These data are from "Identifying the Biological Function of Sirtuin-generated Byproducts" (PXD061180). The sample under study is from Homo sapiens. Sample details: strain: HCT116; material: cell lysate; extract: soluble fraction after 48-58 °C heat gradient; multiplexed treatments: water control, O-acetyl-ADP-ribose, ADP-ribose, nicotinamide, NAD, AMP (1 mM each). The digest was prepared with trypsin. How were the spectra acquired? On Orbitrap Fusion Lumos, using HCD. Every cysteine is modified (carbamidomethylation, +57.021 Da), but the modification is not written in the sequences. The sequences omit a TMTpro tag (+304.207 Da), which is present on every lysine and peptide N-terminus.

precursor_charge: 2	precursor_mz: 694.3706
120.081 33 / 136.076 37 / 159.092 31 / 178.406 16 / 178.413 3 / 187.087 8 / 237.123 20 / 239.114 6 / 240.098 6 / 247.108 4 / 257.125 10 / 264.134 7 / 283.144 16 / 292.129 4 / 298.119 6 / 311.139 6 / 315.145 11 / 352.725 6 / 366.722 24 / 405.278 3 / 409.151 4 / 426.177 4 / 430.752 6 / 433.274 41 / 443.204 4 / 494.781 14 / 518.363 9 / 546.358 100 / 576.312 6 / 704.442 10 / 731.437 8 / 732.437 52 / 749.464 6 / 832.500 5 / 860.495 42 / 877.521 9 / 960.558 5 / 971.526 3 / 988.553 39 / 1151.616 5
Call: QIWQQYFA (almost certain)
Chemical formula: C61[13C]7H95N13[15N]2O16; Matched intensity: 78%; Backbone bonds with an ion: 6 of 7; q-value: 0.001; Protein match: ATP synthase mitochondrial F1 complex assembly factor 1 (ATPAF1, Q5TC12); Protein's organism: Homo sapiens; Measured neutral mass: 1386.727 Da; Peptide ends: one end was not made by the enzyme; Residues whose order the peaks leave open: F7-A8
Fragment annotation: immonium F 120.081; immonium Y 136.076; immonium W 159.092; y(2) 237.123; int. QQ 257.125; int. QY-CO 264.134; int. YF-CO 283.144; int. QY 292.129; int. YF 311.139; int. WQ 315.145; a(1) 405.278; b(1) 433.274; int. WQQ 443.204; a(2) 518.363; b(2) 546.358; a(3) 704.442; b(3) 732.437; a(4) 832.500; b(4) 860.495; a(5) 960.558; b(5)-NH3 971.526; b(5) 988.553; b(6) 1151.616